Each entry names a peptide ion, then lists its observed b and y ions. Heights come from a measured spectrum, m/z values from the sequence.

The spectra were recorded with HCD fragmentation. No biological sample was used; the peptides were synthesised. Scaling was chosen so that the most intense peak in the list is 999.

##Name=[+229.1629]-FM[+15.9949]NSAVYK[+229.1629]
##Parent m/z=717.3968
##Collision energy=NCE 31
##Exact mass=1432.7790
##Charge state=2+
376.276 779 <y1+>
377.239 779 <b1+>
524.274 190 <b2+>
539.339 999 <y2+>
638.317 110 <b3+>
638.407 430 <y3+>
709.445 420 <y4+>
725.349 170 <b4+>
796.477 290 <y5+>
895.455 380 <b6+>
910.520 480 <y6+>
1057.555 230 <y7+>
1058.518 260 <b7+>

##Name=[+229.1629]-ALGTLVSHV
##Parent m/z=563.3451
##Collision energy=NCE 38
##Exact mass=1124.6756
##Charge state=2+
255.145 999 <y2+>
301.207 190 <b1+>
342.177 460 <y3+>
414.291 160 <b2+>
441.246 50 <y4+>
471.313 130 <b3+>
504.806 90 <b8++>
572.361 729 <b4+>
685.445 949 <b5+>
784.513 549 <b6+>
825.483 10 <y8+>
871.545 539 <b7+>

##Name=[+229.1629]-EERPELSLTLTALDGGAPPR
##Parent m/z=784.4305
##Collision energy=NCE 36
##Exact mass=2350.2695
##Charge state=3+
175.119 200 <y1+>
272.172 40 <y2+>
322.682 80 <b3++>
359.213 70 <b1+>
369.224 210 <y3+>
435.730 130 <b5++>
440.262 40 <y4+>
488.255 50 <b2+>
492.272 50 <b6++>
497.283 40 <y5+>
535.788 130 <b7++>
554.305 999 <y6+>
592.330 170 <b8++>
642.854 410 <b9++>
644.357 50 <b3+>
669.331 390 <y7+>
699.396 350 <b10++>
741.409 220 <b4+>
749.919 400 <b11++>
782.416 330 <y8+>
785.438 300 <b12++>
841.980 120 <b13++>
853.453 430 <y9+>
870.452 40 <b5+>
899.493 599 <b14++>
928.004 90 <b15++>
932.518 50 <y18++>
954.500 490 <y10+>
956.515 280 <b16++>
983.536 50 <b6+>
992.033 140 <b17++>
997.039 90 <y19++>
1067.584 180 <y11+>
1070.568 80 <b7+>
1089.086 50 <b19++>
1168.632 160 <y12+>
1183.652 70 <b8+>
1281.716 50 <y13+>
1284.700 80 <b9+>
1368.748 60 <y14+>
1397.784 40 <b10+>
1707.928 30 <y17+>

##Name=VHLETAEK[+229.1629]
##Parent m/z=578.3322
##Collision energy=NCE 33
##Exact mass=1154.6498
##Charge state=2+
237.135 999 <b2+>
350.219 450 <b3+>
376.276 270 <y1+>
479.261 180 <b4+>
505.318 150 <y2+>
528.798 490 <y7++>
576.355 230 <y3+>
677.403 350 <y4+>
806.446 480 <y5+>
919.530 889 <y6+>

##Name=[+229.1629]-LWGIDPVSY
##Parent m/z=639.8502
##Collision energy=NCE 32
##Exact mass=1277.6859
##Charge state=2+
182.081 220 <y1+>
269.113 330 <y2+>
343.254 80 <b1+>
465.234 30 <y4+>
529.334 70 <b2+>
586.355 160 <b3+>
699.439 170 <b4+>
814.466 999 <b5+>
911.519 110 <b6+>
1010.587 260 <b7+>
1097.619 20 <b8+>

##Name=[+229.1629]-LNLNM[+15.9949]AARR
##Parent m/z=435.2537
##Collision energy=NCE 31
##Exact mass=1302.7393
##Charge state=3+
166.114 60 <y2++>
175.119 729 <y1+>
201.632 60 <y3++>
237.151 240 <y4++>
310.668 40 <y5++>
331.220 40 <y2+>
343.254 190 <b1+>
367.690 30 <y6++>
402.257 170 <y3+>
424.232 30 <y7++>
457.297 999 <b2+>
473.294 170 <y4+>
481.253 40 <y8++>
565.321 140 <b8++>
570.381 619 <b3+>
620.330 30 <y5+>
684.424 440 <b4+>
734.373 10 <y6+>
831.460 20 <b5+>
902.497 10 <b6+>
973.534 20 <b7+>

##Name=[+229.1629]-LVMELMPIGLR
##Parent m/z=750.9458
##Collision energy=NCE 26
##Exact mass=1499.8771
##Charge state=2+
175.119 440 <y1+>
288.203 40 <y2+>
343.254 999 <b1+>
345.224 80 <y3+>
442.323 709 <b2+>
555.361 380 <y5+>
573.363 230 <b3+>
686.402 230 <y6+>
702.406 509 <b4+>
799.486 480 <y7+>
815.490 440 <b5+>
928.528 300 <y8+>
946.530 839 <b6+>
1043.583 40 <b7+>
1059.569 689 <y9+>
1156.667 180 <b8+>
1158.637 799 <y10+>
1213.689 110 <b9+>
1326.773 190 <b10+>

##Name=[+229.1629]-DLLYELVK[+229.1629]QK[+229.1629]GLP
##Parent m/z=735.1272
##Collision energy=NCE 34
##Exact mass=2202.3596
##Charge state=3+
116.071 125 <y1+>
345.197 999 <b1+>
458.281 562 <b2+>
564.879 437 <y6++>
571.365 749 <b3+>
614.413 312 <y7++>
643.434 312 <y4+>
670.955 562 <y8++>
716.944 812 <b8++>
771.493 375 <y5+>
780.974 437 <b9++>
817.008 562 <y10++>
863.471 624 <b5+>
873.550 500 <y11++>
930.092 562 <y12++>
976.555 375 <b6+>
988.113 500 <b11++>
1075.624 187 <b7+>
1128.750 187 <y6+>
1227.819 125 <y7+>

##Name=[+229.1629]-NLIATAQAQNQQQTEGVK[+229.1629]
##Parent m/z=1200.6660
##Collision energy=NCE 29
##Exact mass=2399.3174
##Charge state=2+
344.213 280 <b1+>
376.276 749 <y1+>
457.297 729 <b2+>
475.344 110 <y2+>
532.366 649 <y3+>
570.381 999 <b3+>
641.418 699 <b4+>
661.408 250 <y4+>
742.466 490 <b5+>
762.456 340 <y5+>
813.503 390 <b6+>
890.514 250 <y6+>
941.562 599 <b7+>
1012.599 380 <b8+>
1018.573 250 <y7+>
1140.657 300 <b9+>
1146.632 180 <y8+>
1254.700 150 <b10+>
1260.675 360 <y9+>
1382.759 170 <b11+>
1388.733 320 <y10+>
1459.770 440 <y11+>
1510.818 140 <b12+>
1587.829 290 <y12+>
1638.876 80 <b13+>
1658.866 260 <y13+>
1739.924 50 <b14+>
1759.914 260 <y14+>
1830.951 430 <y15+>
1868.966 130 <b15+>
1925.988 30 <b16+>
1944.035 90 <y16+>

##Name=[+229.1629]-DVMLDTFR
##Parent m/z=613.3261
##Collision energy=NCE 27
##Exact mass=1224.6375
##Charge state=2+
175.119 240 <y1+>
322.187 30 <y2+>
345.197 150 <b1+>
423.235 999 <y3+>
444.266 60 <b2+>
538.262 30 <y4+>
575.306 90 <b3+>
651.346 20 <y5+>
688.390 70 <b4+>
782.387 50 <y6+>
803.417 759 <b5+>
881.455 90 <y7+>
904.465 90 <b6+>
1051.533 50 <b7+>

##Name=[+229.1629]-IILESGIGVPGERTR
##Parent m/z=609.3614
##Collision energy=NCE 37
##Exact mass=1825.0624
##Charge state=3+
175.119 160 <y1+>
216.638 200 <y3++>
276.167 60 <y2+>
343.254 280 <b1+>
358.196 799 <y6++>
407.730 80 <y7++>
432.268 50 <y3+>
436.241 120 <y8++>
456.338 250 <b2+>
492.783 50 <y9++>
521.294 40 <y10++>
564.810 330 <y11++>
569.422 320 <b3+>
618.332 60 <y5+>
629.331 80 <y12++>
685.873 140 <y13++>
698.465 310 <b4+>
715.385 959 <y6+>
742.415 340 <y14++>
775.959 50 <b13++>
785.497 160 <b5+>
814.453 40 <y7+>
826.483 90 <b14++>
842.518 999 <b6+>
871.474 210 <y8+>
955.603 180 <b7+>
984.559 20 <y9+>
1012.624 719 <b8+>
1041.580 20 <y10+>
1111.692 110 <b9+>
1128.612 40 <y11+>
1257.655 20 <y12+>
1370.739 10 <y13+>
1394.809 20 <b12+>

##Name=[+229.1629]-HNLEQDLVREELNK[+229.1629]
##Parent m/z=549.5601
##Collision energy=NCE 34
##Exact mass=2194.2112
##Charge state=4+
184.118 60 <b1++>
241.140 869 <b2++>
297.682 490 <b3++>
362.203 420 <b4++>
367.229 450 <b1+>
376.276 180 <y1+>
426.232 90 <b5++>
481.272 729 <b2+>
483.746 160 <b6++>
490.319 260 <y2+>
509.298 90 <y6++>
531.612 20 <b11+++>
558.832 330 <y7++>
594.356 210 <b3+>
603.403 80 <y3+>
615.374 529 <y8++>
672.888 779 <y9++>
723.399 220 <b4+>
732.445 30 <y4+>
736.917 999 <y10++>
796.915 70 <b11++>
801.438 400 <y11++>
853.457 30 <b12++>
857.980 40 <y12++>
861.488 30 <y5+>
966.484 10 <b6+>

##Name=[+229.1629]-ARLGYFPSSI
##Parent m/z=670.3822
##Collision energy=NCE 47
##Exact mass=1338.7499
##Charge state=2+
132.102 964 <y1+>
219.134 999 <y2+>
301.207 655 <b1+>
306.166 207 <y3+>
395.742 792 <b5++>
403.219 448 <y4+>
457.308 482 <b2+>
469.276 379 <b6++>
517.803 276 <b7++>
550.287 103 <y5+>
561.319 103 <b8++>
570.393 69 <b3+>
627.414 551 <b4+>
790.477 689 <b5+>
937.546 241 <b6+>